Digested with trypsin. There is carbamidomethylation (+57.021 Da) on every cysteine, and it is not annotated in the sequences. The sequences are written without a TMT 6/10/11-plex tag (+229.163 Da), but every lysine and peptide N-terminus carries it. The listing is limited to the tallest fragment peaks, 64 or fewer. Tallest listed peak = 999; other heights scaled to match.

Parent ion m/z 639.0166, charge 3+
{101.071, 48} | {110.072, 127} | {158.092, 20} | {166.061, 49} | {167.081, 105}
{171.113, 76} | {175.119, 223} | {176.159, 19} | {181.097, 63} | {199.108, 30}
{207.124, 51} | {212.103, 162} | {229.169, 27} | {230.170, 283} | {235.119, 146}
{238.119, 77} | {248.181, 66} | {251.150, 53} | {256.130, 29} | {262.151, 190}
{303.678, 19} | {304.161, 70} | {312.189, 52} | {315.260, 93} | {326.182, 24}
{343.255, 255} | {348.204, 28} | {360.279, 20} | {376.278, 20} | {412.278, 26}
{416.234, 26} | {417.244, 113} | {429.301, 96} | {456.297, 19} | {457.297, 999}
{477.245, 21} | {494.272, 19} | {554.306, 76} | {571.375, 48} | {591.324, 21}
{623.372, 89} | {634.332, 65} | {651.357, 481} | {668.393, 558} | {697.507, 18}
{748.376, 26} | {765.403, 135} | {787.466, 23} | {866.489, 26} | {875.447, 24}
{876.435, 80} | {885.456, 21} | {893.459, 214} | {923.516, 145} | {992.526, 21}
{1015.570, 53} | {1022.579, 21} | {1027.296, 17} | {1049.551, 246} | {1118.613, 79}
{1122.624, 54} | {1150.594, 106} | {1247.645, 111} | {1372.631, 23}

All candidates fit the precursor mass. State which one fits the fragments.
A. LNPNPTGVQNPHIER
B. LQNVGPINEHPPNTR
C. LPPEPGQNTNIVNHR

It is A, LNPNPTGVQNPHIER. Matched b and y ions stand at 18 for A, 2 for B and 2 for C.

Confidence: confident, 99%
Explained peaks: b(2) 457.297, b(4) 668.393, y(5) 651.357, cleaved tag 230.170, b(1) 343.255, y(9) 1049.551, y(1) 175.119, y(7) 893.459, NP internal 212.103, PH internal 235.119, b(7) 923.516, y(6) 765.403, imm H 110.072, y(3) 417.244, y(11) 1247.645, y(10) 1150.594, a(2) 429.301, a(1) 315.260, y(7)-NH3 876.435, PTG-H2O internal 238.119, PT-CO internal 171.113, y(4) 554.306, y(2) 304.161, y(5)-NH3 634.332, PT-H2O internal 181.097, HI internal 251.150, PH-CO internal 207.124, imm Q 101.071, PT internal 199.108, PTG internal 256.130, PHI internal 348.204, b(6) 866.489, y(6)-NH3 748.376, y(7)-H2O 875.447, y(5) 2+ 326.182, y(8) 992.526, b(8) 1022.579, PHIE internal 477.245, y(1)-NH3 158.092